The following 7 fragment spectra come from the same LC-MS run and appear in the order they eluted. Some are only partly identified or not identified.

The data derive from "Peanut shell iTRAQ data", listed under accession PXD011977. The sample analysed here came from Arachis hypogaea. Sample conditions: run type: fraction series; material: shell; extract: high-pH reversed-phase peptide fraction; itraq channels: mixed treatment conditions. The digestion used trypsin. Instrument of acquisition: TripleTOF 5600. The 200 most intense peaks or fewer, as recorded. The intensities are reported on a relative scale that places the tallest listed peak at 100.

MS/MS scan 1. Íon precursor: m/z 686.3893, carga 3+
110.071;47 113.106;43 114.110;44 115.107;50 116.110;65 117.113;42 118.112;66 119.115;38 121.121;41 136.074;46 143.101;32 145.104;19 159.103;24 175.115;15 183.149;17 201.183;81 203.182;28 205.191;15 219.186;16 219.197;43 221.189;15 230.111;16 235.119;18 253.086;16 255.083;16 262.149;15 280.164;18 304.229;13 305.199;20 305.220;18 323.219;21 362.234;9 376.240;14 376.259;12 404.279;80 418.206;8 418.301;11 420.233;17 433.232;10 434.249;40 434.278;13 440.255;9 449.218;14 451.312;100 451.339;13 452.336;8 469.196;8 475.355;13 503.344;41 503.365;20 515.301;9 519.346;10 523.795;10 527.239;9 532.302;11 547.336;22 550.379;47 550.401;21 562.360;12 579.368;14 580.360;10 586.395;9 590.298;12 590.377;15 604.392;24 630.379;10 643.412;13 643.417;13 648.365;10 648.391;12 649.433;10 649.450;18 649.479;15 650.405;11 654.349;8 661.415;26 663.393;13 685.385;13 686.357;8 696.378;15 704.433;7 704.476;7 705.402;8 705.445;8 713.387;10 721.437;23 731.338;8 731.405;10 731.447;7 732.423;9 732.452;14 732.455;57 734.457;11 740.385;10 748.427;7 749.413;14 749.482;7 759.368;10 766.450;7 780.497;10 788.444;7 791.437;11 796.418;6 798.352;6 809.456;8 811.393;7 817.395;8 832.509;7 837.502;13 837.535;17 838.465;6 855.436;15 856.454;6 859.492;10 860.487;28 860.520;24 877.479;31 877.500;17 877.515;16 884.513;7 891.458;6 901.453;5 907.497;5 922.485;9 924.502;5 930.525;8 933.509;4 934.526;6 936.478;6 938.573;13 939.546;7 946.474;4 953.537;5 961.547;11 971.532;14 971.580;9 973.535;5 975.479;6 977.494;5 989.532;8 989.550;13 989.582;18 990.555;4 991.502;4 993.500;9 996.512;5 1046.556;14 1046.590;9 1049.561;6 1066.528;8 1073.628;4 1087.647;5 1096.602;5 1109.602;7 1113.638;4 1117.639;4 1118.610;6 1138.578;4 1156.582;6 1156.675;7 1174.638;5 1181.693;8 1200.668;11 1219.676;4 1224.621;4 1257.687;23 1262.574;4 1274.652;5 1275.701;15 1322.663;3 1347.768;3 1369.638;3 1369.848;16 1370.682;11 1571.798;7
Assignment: (itraq8)-VVTGAQEGATGMVVK(itraq8) selected as M+2
Conf.: 90%
Modified residues: an iTRAQ 8-plex tag on the N-terminus and an iTRAQ 8-plex tag on K15
Bond coverage: 14 of 14
Precursor neutral mass: 2056.146 Da (M+2 peak)
Matched peaks: {"451.312": "y1", "550.379": "y2", "649.450": "y3", "780.497": "y4", "837.502": "y5", "938.573": "y6", "404.279": "b1", "503.344": "b2", "604.392": "b3", "661.415": "b4", "732.455": "b5", "860.520": "b6", "989.550": "b7", "1046.590": "b8", "1275.701": "b11", "586.395": "b3-H2O", "643.412": "b4-H2O", "971.532": "b7-H2O", "1200.668": "b10-H2O", "1257.687": "b11-H2O", "475.355": "a2", "832.509": "a6", "230.111": "int(TGA)", "113.106": "tag reporter", "114.110": "tag reporter", "115.107": "tag reporter", "116.110": "tag reporter", "117.113": "tag reporter", "118.112": "tag reporter", "119.115": "tag reporter", "121.121": "tag reporter", "990.555": "b7 13C"}

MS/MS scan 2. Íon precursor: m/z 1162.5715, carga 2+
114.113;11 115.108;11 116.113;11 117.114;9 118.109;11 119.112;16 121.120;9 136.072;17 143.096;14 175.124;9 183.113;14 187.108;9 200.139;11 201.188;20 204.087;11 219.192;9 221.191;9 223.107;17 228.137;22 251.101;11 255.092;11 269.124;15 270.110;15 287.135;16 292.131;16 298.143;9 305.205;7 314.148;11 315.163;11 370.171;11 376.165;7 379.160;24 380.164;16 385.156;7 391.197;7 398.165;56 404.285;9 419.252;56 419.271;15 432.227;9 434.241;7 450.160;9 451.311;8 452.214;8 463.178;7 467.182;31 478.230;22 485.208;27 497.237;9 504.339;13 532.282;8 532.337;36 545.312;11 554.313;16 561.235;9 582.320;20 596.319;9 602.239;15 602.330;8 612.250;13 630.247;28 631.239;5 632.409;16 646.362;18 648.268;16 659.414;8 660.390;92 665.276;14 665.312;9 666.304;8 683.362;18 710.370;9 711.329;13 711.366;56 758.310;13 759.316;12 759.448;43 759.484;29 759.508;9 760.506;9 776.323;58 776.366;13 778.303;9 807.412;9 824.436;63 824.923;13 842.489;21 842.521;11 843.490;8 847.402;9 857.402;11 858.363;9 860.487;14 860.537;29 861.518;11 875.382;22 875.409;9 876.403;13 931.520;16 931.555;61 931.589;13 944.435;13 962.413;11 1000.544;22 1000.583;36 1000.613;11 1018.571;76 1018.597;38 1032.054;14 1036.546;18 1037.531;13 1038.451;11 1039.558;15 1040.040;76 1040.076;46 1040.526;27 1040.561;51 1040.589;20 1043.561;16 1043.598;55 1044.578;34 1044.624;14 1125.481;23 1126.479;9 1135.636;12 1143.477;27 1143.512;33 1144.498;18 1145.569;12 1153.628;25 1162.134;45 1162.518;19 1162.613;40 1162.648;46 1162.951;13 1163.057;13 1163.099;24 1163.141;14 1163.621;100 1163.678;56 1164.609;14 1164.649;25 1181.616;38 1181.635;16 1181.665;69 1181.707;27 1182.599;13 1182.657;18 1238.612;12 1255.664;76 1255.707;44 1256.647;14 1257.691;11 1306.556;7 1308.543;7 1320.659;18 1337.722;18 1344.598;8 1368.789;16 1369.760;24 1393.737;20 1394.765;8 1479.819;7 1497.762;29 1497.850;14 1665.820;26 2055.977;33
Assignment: (itraq8)-NLQVTASYPDGQSYQVSY
Conf.: 85%
Modified residues: an iTRAQ 8-plex tag on the N-terminus
Bond coverage: 10 of 17
Precursor neutral mass: 2323.128 Da
Matched peaks: {"1143.512": "y10", "1306.556": "y11", "419.252": "b1", "532.337": "b2", "660.390": "b3", "759.448": "b4", "931.555": "b6", "1018.571": "b7", "1181.635": "b8", "1393.737": "b10", "1665.820": "b13", "2055.977": "b16", "251.101": "y2-H2O", "478.230": "y4-H2O", "1125.481": "y10-H2O", "842.489": "b5-H2O", "1000.583": "b7-H2O", "1164.609": "b8-NH3", "504.339": "a2", "632.409": "a3", "315.163": "int(QVS)", "379.160": "int(QSY)", "391.197": "int(YQV)", "398.165": "int(PDGQ)", "463.178": "int(SYPD)", "136.072": "imm. Y", "114.113": "tag reporter", "115.108": "tag reporter", "116.113": "tag reporter", "117.114": "tag reporter", "118.109": "tag reporter", "119.112": "tag reporter", "121.120": "tag reporter", "843.490": "b5-H2O 13C", "1126.479": "y10-H2O 13C"}

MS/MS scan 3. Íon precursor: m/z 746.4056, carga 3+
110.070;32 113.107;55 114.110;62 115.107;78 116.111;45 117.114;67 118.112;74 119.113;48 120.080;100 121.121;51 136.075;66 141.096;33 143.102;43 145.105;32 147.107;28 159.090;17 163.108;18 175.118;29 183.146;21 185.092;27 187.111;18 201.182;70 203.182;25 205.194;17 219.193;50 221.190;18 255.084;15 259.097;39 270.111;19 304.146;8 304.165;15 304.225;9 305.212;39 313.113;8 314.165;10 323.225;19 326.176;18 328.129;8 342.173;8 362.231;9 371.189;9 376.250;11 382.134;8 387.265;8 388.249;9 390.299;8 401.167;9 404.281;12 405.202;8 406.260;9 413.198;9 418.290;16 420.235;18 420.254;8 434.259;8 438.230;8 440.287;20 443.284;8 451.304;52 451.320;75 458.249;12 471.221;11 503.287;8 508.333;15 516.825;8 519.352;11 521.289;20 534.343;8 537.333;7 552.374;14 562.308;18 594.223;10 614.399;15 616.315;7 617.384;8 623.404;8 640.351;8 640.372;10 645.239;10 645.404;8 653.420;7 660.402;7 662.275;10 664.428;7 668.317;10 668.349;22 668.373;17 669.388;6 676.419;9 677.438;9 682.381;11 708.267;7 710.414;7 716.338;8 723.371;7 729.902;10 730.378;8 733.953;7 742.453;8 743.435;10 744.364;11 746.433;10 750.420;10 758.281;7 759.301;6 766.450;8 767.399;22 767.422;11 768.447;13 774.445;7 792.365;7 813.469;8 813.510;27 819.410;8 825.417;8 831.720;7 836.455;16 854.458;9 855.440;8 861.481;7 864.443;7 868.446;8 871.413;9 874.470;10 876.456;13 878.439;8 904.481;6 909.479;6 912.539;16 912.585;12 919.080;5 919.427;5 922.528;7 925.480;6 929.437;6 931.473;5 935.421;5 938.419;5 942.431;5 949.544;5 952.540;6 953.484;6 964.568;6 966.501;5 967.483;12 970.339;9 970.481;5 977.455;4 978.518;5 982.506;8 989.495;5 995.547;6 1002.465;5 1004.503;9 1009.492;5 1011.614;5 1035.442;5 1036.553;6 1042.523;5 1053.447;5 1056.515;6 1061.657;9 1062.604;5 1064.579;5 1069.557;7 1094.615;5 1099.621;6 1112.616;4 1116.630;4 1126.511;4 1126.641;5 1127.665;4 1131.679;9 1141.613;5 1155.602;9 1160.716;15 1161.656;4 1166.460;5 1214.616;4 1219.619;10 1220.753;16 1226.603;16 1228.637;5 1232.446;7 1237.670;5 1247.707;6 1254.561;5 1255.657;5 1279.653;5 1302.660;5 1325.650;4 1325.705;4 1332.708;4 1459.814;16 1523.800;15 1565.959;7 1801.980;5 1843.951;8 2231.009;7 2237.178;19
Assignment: (itraq8)-N(deam)TFVSQEDVVAQNIVIR
Conf.: 70%
Precursor neutral mass: 2236.195 Da
Matched peaks: {"175.118": "y1", "387.265": "y3", "614.399": "y5", "742.453": "y6", "813.510": "y7", "1011.614": "y9", "1126.641": "y10", "909.479": "y16 2+", "420.235": "b1", "521.289": "b2", "668.349": "b3", "767.422": "b4", "854.458": "b5", "982.506": "b6", "1226.603": "b8", "1325.650": "b9", "1237.670": "y11-H2O", "836.455": "b5-H2O", "640.351": "a3", "305.212": "cleaved tag", "113.107": "tag reporter", "114.110": "tag reporter", "115.107": "tag reporter", "116.111": "tag reporter", "117.114": "tag reporter", "118.112": "tag reporter", "119.113": "tag reporter", "121.121": "tag reporter"}

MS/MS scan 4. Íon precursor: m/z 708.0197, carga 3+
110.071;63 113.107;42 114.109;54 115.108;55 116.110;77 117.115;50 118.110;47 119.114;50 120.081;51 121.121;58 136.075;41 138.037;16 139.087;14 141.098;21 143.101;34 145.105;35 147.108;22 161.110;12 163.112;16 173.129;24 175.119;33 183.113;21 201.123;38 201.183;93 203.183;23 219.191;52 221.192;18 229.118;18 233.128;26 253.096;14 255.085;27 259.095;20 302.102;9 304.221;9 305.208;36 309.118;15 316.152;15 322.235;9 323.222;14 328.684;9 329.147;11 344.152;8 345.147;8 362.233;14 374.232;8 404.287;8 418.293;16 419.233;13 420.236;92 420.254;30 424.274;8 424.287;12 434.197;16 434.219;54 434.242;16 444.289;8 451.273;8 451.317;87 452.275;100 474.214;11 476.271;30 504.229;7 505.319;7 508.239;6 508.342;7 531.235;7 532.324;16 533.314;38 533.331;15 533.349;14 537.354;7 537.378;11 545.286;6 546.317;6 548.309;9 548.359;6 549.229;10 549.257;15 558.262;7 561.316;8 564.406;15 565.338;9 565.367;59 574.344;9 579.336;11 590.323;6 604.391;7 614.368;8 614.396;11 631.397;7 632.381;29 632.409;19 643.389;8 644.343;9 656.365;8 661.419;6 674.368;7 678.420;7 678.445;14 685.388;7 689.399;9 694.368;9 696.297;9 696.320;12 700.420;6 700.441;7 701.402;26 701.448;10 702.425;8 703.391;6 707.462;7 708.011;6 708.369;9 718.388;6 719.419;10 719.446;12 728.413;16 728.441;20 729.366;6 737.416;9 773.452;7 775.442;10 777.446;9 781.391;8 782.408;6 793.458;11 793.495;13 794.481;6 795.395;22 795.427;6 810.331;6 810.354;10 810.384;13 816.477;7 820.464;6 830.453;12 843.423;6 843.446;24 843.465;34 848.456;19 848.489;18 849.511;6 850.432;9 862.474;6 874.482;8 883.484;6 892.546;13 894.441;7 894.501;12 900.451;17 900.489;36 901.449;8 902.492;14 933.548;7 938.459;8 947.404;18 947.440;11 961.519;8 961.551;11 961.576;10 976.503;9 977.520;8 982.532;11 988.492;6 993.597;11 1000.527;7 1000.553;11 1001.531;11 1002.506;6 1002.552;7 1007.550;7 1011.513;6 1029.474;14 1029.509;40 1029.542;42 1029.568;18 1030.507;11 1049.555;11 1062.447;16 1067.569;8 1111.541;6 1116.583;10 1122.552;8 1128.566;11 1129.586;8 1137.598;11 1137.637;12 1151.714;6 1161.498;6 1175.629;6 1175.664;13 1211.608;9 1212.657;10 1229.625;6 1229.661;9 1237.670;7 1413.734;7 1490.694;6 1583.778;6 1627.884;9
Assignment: (itraq8)-DIVSELVDHNFN(deam)C(cam)VR
Conf.: 95%
Modified residues: an iTRAQ 8-plex tag on the N-terminus, deamidation on N12 and carbamidomethylation on C13
Bond coverage: 12 of 14
Precursor neutral mass: 2121.037 Da
Matched peaks: {"175.119": "y1", "434.219": "y3", "696.320": "y5", "810.354": "y6", "947.404": "y7", "474.214": "y7 2+", "1062.447": "y8", "1161.498": "y9", "1490.694": "y12", "420.236": "b1", "533.314": "b2", "632.381": "b3", "719.419": "b4", "848.456": "b5", "961.551": "b6", "1175.664": "b8", "531.235": "y4-H2O", "701.402": "b4-H2O", "830.453": "b5-H2O", "505.319": "a2", "604.391": "a3", "933.548": "a6", "316.152": "int(VSE)", "110.071": "imm. H", "113.107": "tag reporter", "114.109": "tag reporter", "115.108": "tag reporter", "116.110": "tag reporter", "117.115": "tag reporter", "118.110": "tag reporter", "119.114": "tag reporter", "121.121": "tag reporter"}

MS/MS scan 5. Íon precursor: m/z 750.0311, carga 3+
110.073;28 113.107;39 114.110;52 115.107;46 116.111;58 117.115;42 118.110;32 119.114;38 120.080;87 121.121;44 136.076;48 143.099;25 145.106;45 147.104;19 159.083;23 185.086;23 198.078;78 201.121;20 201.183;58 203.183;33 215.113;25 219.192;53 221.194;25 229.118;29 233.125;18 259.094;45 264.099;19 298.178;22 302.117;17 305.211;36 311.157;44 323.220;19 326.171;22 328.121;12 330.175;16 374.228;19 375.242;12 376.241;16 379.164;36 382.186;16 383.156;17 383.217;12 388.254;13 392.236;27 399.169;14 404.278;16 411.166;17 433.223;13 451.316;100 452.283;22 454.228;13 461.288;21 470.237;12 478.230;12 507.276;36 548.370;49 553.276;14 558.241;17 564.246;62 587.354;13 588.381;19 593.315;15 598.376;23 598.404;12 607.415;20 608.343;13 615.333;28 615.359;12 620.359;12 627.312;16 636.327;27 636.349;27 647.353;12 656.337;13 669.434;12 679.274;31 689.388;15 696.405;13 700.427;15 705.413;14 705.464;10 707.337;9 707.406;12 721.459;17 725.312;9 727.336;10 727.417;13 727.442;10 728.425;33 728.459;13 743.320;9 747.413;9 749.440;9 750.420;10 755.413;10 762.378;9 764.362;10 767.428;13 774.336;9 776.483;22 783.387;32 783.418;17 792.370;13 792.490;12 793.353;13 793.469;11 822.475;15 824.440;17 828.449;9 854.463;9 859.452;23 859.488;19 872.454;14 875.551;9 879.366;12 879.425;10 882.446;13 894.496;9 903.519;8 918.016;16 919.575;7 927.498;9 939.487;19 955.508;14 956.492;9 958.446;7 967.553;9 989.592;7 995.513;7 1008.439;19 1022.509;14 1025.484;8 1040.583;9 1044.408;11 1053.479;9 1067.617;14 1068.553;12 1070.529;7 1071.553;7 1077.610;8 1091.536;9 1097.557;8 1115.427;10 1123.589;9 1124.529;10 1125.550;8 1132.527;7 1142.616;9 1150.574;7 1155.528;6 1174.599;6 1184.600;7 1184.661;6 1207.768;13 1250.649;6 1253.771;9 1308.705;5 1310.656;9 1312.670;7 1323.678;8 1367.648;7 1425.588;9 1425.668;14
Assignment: unassigned
Precursor neutral mass: 2247.071 Da

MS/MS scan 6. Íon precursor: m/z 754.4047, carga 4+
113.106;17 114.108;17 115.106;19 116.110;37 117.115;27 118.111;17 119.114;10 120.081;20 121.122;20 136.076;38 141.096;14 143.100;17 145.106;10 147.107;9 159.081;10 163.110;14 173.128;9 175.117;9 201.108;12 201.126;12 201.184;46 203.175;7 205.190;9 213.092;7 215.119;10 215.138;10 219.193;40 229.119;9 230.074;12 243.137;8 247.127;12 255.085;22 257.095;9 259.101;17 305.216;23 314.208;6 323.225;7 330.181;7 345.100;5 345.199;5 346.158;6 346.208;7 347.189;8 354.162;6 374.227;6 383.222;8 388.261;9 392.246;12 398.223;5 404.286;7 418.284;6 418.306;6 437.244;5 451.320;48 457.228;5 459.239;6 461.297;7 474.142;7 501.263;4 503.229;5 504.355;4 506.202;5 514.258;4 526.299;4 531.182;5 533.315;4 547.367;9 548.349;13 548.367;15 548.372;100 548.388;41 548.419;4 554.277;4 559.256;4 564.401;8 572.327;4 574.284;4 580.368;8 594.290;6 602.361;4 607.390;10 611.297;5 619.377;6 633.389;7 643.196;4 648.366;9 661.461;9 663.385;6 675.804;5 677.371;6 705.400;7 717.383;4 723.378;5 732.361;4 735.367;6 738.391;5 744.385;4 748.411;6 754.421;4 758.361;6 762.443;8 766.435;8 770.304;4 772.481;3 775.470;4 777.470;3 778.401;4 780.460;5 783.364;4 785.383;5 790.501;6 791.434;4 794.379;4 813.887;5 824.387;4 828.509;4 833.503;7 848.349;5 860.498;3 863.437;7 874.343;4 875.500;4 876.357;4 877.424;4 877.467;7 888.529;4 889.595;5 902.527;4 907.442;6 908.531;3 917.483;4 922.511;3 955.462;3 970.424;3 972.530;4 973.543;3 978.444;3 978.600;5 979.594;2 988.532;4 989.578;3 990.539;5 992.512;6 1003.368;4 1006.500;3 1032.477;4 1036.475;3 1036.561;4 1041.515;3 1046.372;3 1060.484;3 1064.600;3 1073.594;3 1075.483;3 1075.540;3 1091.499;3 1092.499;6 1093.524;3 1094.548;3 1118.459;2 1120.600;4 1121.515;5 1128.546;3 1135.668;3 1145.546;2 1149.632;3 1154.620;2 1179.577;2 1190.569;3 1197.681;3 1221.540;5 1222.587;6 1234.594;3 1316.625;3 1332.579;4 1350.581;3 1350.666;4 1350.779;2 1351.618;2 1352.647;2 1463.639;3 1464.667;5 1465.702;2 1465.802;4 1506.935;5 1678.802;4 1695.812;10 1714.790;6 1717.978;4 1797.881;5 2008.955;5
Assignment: NDDEDAK(itraq8)EELYSLVTVVEIPK(itraq8)
Conf.: 99%
Modified residues: an iTRAQ 8-plex tag on K7 and an iTRAQ 8-plex tag on K21
Bond coverage: 11 of 20
Precursor neutral mass: 3013.590 Da
Matched peaks: {"451.320": "y1", "548.372": "y2", "661.461": "y3", "790.501": "y4", "230.074": "b2", "345.100": "b3", "474.142": "b4", "1092.499": "b7", "1221.540": "b8", "1350.581": "b9", "675.804": "b9 2+", "813.887": "b11 2+", "772.481": "y4-H2O", "888.529": "y13-H2O 2+", "643.196": "b6-NH3", "1075.483": "b7-NH3", "1332.579": "b9-H2O", "2008.955": "b15-H2O", "314.208": "int(LVT)", "619.377": "int(DAK(itraq8))", "633.389": "int(AK(itraq8)E)", "748.411": "int(EDAK(itraq8))", "136.076": "imm. Y", "305.216": "cleaved tag", "113.106": "tag reporter", "114.108": "tag reporter", "115.106": "tag reporter", "116.110": "tag reporter", "117.115": "tag reporter", "118.111": "tag reporter", "119.114": "tag reporter", "121.122": "tag reporter"}

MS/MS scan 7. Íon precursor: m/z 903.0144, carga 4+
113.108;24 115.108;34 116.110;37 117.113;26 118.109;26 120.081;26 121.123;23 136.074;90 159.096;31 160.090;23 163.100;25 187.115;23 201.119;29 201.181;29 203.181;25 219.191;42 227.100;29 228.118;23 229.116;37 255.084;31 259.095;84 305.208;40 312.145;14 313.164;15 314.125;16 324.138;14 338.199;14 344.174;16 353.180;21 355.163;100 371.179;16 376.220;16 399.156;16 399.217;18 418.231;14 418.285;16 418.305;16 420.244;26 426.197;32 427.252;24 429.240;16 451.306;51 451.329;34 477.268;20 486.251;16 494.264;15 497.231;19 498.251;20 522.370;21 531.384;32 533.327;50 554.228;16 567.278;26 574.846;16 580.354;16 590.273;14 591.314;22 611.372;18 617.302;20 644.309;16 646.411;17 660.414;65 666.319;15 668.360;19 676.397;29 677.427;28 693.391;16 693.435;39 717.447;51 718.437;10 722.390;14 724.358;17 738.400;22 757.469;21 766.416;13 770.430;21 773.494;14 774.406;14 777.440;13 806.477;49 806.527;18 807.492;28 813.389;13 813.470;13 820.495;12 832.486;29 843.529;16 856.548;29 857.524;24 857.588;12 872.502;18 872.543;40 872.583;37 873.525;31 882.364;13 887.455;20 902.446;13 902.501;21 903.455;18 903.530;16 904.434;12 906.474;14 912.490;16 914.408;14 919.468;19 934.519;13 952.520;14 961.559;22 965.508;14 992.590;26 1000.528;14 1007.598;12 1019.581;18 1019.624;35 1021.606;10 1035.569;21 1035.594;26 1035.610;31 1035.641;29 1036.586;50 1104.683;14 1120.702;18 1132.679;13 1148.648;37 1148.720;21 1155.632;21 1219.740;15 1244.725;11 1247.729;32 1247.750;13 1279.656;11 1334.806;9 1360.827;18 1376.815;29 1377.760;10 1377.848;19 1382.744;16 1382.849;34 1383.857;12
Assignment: none found
Precursor neutral mass: 3608.028 Da